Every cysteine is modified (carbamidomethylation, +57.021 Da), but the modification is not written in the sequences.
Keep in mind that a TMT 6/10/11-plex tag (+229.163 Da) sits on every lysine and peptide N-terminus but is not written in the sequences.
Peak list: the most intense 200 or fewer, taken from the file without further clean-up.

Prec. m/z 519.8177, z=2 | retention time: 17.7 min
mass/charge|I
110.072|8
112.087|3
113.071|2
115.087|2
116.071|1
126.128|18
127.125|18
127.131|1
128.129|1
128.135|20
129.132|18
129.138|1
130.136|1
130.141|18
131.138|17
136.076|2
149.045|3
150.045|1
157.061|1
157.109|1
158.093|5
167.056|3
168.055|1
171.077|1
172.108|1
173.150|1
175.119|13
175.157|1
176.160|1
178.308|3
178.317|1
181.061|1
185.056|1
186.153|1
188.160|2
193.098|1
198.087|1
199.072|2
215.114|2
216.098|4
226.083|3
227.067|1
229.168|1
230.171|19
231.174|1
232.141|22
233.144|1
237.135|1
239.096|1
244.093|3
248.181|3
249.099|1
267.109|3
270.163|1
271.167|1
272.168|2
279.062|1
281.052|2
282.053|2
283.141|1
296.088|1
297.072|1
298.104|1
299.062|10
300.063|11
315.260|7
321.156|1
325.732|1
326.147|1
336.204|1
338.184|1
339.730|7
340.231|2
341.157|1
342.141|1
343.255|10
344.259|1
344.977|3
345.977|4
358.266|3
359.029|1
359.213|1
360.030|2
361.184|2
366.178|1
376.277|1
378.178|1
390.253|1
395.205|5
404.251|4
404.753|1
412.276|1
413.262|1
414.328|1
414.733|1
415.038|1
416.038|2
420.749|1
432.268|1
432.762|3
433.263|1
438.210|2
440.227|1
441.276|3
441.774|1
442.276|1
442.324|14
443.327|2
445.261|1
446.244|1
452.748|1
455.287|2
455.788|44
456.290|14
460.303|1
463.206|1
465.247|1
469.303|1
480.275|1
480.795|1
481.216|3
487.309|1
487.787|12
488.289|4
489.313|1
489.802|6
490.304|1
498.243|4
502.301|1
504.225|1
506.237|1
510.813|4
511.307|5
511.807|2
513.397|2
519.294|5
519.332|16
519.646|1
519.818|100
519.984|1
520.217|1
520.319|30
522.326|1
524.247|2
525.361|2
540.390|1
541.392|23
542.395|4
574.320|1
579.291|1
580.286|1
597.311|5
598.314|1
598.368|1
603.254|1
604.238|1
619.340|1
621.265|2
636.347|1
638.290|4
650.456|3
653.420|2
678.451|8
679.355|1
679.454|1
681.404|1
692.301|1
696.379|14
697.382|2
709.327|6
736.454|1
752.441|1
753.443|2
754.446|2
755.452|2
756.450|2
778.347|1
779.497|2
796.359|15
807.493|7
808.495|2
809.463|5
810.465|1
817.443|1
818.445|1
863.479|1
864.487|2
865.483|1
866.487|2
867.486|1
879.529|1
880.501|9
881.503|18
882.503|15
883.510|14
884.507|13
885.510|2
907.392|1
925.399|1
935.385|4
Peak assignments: 519.818 is prec++, 520.319 is prec++ iso1, 541.392 is b3, 232.141 is y2, 128.135 is tag reporter, 230.171 is tag ion, 127.125 is tag reporter, 126.128 is tag reporter, 129.132 is tag reporter, 130.141 is tag reporter, 131.138 is tag reporter, 696.379 is y6, 442.324 is b2, 175.119 is y1, 343.255 is b1, 110.072 is H immonium, 678.451 is b4, 807.493 is b5, 339.730 is b4++, 315.260 is a1, 597.311 is y5, 511.307 is prec-NH3++, 158.093 is y1-NH3, 404.251 is b5++, 510.813 is prec-H2O++, 498.243 is y4, 542.395 is b3 iso1, 481.216 is y4-NH3, 650.456 is a4, 432.762 is b6++, 112.087 is R-NH3 immonium, 697.382 is y6 iso1, 513.397 is a3, 215.114 is y2-NH3, 779.497 is a5, 361.184 is y3, 808.495 is b5 iso1, 340.231 is b4++ iso1, 511.807 is prec-NH3++ iso1, 443.327 is b2 iso1, 580.286 is y5-NH3, 157.109 is y1-H2O, 231.174 is tag ion iso1, 128.129 is tag reporter, 127.131 is tag reporter, 233.144 is y2 iso1, 679.454 is b4 iso1, 336.204 is internal VVH, 130.136 is tag reporter, 129.138 is tag reporter, 414.328 is a2, 433.263 is b6++ iso1, 465.247 is internal VVHE, 679.355 is y6-NH3, 598.314 is y5 iso1, 404.753 is b5++ iso1, 344.259 is b1 iso1, 366.178 is internal VHE
Match: IVVHEGR
Confidence in the match: very strong, 99%
Not ruled out: none found
Elemental formula: C43[13C]4H80N13[15N]O12
Share of listed intensity explained: 55%
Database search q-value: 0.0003

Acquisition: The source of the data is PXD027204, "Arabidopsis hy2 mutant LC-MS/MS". The sample was taken from Arabidopsis thaliana. Experimental condition: strain: Col-4; material: seedlings; genotype: wild type; medium: half-strength Murashige and Skoog, 1% sucrose, agar; fraction: 5. The digesting enzyme was trypsin. Instrument = Orbitrap Fusion Lumos; fragmentation = HCD.